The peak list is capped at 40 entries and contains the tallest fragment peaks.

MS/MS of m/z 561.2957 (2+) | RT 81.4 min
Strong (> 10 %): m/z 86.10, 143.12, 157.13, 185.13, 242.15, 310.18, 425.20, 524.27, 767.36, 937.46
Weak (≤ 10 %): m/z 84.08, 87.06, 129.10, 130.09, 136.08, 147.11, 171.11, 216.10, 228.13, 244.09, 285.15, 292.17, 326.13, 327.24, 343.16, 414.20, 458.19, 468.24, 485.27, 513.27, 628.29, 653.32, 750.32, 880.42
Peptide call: ALGLNEVDYK 0.99
Molecular formula: C50H80N12O17 | Calculated monoisotopic mass: 1120.5764 Da | Error: +0.4 ppm | Share of listed intensity explained: 96% | Bond coverage: 8 of 9 | From protein: Unconventional myosin-VI (Myo6, Q64331) | Species: Mus musculus | Precursor neutral mass: 1120.577 Da | Residues the ladder does not order: A1-L2
Assignments:
147.11	y1
310.18	y2
425.20	y3
524.27	y4
653.32	y5
767.36	y6
937.46	y8
185.13	b2
242.15	b3
129.10	y1-H2O
130.09	y1-NH3
292.17	y2-H2O
750.32	y6-NH3
157.13	a2
143.12	int LG-CO
171.11	int LG
216.10	int NE-CO
228.13	int LN
244.09	int NE
285.15	int GLN
343.16	int NEV
414.20	int GLNE
458.19	int NEVD
84.08	K-NH3 immonium
86.10	L/I immonium
87.06	N immonium
136.08	Y immonium

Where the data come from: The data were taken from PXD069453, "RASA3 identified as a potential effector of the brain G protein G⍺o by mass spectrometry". The analysed material came from Mus musculus. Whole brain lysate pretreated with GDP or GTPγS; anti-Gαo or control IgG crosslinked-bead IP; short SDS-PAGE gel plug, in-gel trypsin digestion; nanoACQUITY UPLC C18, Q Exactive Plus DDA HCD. Sample details: material: whole brain lysate immunoprecipitate; treatment: control IgG IP; extract: gel plug in-gel tryptic digest. The protease used was trypsin. The spectra were recorded on Q Exactive Plus.